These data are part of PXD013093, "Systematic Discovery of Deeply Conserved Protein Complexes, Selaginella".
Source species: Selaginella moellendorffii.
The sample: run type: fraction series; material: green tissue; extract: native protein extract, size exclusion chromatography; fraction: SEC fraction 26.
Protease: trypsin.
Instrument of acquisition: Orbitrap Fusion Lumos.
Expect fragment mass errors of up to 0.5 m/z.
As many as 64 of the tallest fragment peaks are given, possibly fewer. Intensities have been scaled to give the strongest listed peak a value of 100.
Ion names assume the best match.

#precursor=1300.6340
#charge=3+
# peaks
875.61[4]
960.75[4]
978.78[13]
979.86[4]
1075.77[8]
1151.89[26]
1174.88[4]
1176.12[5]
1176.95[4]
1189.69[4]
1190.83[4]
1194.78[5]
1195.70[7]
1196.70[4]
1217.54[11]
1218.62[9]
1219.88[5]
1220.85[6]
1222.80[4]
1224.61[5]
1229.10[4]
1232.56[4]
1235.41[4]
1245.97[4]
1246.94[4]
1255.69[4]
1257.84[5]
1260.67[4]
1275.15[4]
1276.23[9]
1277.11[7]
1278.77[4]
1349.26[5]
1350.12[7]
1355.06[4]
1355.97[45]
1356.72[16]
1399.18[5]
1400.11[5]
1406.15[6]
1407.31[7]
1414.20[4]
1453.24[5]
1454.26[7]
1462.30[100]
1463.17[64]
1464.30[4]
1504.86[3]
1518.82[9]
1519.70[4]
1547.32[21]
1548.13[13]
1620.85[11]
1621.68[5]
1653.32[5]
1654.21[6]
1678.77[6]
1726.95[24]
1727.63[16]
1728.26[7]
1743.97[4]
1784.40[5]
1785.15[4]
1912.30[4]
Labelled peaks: [(978.78, "b9"), (1232.56, "y23 2+"), (979.86, "b9 13C"), (875.61, "y9"), (1174.88, "y12")]
Best match: FSVDPDFGLPGAFSITNSHPSEFYLVSLTVEMPGGGK
Certainty: very likely, 90%
Next best: n/a
Modified residues: none | Monoisotopic mass: 3898.8764 Da | Explained intensity: 5% | Backbone bonds with an ion: 4 of 36 | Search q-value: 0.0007 | Observed mass: 3898.880 Da | Order not shown by the fragments: F1-L9, P10-S14, I15-L25, V26-L28, T29-K37